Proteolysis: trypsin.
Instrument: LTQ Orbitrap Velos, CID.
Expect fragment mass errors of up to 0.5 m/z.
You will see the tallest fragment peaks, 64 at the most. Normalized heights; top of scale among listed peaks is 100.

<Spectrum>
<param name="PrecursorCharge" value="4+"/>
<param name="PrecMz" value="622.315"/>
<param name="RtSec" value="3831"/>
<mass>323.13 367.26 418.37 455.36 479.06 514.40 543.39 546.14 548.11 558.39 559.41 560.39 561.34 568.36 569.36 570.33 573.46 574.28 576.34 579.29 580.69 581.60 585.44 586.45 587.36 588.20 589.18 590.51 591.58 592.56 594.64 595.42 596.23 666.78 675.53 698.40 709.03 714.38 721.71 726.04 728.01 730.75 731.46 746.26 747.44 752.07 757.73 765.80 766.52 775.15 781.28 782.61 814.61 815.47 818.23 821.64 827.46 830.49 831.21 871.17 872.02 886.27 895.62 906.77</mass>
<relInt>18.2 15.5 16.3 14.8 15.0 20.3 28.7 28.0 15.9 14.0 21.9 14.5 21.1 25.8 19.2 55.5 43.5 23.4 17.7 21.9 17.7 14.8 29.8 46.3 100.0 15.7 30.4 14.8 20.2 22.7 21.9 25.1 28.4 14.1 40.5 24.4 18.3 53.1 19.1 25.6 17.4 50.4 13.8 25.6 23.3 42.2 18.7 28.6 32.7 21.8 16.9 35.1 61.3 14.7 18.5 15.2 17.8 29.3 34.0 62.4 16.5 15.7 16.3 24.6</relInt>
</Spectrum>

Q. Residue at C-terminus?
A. It is lysine (K).

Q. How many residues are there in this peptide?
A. The peptide has 22 residues.

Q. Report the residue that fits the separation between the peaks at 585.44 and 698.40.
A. The step is 112.96; leucine or isoleucine (L/I) has residue mass 113.08 and matches it.

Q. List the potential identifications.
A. KAQQELEEAEERADLAEQAISK
Chance of being right: 99%

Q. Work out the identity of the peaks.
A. {"b15²⁺": 871.17, "b14²⁺": 814.61, "y13²⁺": 730.75, "b20³⁺": 752.07, "y6": 675.53, "b5": 585.44, "y15²⁺": 830.49, "y14²⁺": 765.80, "y5": 546.14, "y7": 746.26, "b16²⁺": 906.77, "b6": 698.40, "b7": 827.46, "y4": 418.37}